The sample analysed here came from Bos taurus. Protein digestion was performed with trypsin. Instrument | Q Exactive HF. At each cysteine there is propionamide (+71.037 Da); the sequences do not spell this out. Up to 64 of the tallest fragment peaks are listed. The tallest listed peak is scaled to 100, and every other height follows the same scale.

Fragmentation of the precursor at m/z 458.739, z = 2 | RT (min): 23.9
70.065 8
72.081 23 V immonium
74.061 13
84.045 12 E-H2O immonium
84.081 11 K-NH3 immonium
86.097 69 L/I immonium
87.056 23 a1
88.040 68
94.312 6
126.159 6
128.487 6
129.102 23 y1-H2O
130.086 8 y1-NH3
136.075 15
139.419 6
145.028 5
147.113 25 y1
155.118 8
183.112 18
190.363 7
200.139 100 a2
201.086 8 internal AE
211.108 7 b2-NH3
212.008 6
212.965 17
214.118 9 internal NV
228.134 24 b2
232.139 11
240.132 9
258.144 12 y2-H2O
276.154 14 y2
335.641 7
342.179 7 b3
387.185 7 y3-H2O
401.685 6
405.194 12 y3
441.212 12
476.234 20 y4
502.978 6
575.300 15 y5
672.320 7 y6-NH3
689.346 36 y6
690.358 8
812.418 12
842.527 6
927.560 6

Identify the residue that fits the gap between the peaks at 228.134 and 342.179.
The interval measures 114.045 and matches asparagine (N), residue mass 114.043.

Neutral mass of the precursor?
Result 915.463 Da; calc: (m/z − 1.00728) × 2.

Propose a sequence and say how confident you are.
* NLNVAEEK (99%)

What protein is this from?
Superoxide dismutase [Mn], mitochondrial (SOD2, P41976), residues 61 to 68.